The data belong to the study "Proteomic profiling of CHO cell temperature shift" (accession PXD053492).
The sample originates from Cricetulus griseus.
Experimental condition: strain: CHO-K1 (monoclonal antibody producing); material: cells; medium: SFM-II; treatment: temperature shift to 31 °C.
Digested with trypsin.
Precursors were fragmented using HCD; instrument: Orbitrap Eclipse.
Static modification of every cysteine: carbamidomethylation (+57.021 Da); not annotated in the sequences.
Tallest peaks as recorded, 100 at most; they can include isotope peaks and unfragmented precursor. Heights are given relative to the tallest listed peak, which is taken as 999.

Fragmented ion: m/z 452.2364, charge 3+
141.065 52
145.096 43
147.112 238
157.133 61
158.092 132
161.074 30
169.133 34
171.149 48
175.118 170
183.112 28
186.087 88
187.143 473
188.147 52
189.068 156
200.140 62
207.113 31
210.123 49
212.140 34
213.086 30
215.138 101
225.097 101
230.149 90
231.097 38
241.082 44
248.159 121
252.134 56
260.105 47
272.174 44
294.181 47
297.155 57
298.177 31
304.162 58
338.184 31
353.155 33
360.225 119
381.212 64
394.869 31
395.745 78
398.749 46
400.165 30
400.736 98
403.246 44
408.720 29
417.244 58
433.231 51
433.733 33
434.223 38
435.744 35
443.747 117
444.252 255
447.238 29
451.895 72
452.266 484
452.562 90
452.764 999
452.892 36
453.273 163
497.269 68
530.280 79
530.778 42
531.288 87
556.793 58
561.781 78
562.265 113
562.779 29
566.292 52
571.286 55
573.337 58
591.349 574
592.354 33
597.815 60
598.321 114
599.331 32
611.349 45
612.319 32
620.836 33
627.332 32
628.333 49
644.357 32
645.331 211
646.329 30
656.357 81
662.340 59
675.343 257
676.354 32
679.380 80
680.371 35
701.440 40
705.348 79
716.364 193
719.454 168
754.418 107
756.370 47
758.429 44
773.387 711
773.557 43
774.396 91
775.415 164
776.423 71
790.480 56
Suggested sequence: TLEEQGVTHNVK, probability 95%
Mods: none; Calculated monoisotopic mass: 1353.6888 Da; Error: -1.1 ppm; Neutral mass: 1353.687 Da; Stretches of unproven order: E3-Q5, G6-V7, T8-H9, N10-V11
Interpreted peaks: y1 at 147.11, a2 at 187.14, a2 13C at 188.15, b2 at 215.14, int(VTH) at 338.18, int(THN) at 353.16, y3 at 360.23, y8-NH3^2+ at 433.23, y8-NH3^2+ 13C at 433.73, y9-H2O^2+ at 497.27, y10-H2O^2+ at 561.78, y10-NH3^2+ at 562.27, y5 at 598.32, y11^2+ at 627.33, y6-H2O at 679.38, y6-NH3 at 680.37, y7 at 754.42
Likely also present: NAKPLSFK, 2+, precursor 452.76. Ions: b2 at 186.09, y2 at 294.18, y3 at 381.21, y5 at 591.35, b6 at 611.35, y7 at 790.48